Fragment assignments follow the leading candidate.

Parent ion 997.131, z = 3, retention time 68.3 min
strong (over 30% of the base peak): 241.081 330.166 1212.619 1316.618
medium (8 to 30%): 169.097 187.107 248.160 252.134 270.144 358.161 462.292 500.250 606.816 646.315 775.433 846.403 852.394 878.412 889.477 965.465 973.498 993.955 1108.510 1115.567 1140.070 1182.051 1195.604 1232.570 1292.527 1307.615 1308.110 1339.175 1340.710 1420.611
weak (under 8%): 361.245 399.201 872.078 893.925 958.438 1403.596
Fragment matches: [(248.160, "y2 +TK"), (361.245, "y3 +I"), (462.292, "y4 +T"), (775.433, "y7 +GQQ"), (889.477, "y8 +N"), (1115.567, "y10 +PE"), (1212.619, "y11 +P"), (606.816, "y11(2+)"), (1340.710, "y12 +K"), (893.925, "y16(2+)"), (958.438, "y17(2+) +E"), (993.955, "y18(2+) +A"), (1108.510, "y20(2+) +TQ"), (1182.051, "y21(2+) +F"), (1232.570, "y22(2+) +T"), (1316.618, "y24(2+) +PA"), (358.161, "b3 +[+42.0106]-TDV"), (1195.604, "y11-NH3"), (1307.615, "y24-H2O(2+)"), (1308.110, "y24-NH3(2+)"), (241.081, "b2-H2O"), (330.166, "a3"), (169.097, "internal-PA"), (252.134, "internal-PAT-H2O"), (270.144, "internal-PAT"), (646.315, "internal-PATFTQ")]
Shortlist:
1. [+42.0106]-TDVPATFTQAEC[+57.0215]NGDKPPENGQQTITK, 99%
Modified residues: acetylation on the N-terminus and carbamidomethylation on C12
Calculated mass: 2988.3771 Da
Matched intensity: 79%
Cleavages seen: 15 of 26
Protein's organism: Homo sapiens
Precursor neutral mass: 2988.371 Da
Residues the ladder does not order: T1-V3, P4-A5, T8-Q9, C12-D15, P18-E19, G21-Q23, T26-K27

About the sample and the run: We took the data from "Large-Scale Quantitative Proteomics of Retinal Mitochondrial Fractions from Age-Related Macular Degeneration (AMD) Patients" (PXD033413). Origin (species): Homo sapiens. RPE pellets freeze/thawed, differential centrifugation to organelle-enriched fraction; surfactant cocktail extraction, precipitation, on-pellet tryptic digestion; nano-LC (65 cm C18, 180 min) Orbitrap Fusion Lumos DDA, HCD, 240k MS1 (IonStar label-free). enzyme=trypsin. Spectra from Orbitrap Fusion Lumos.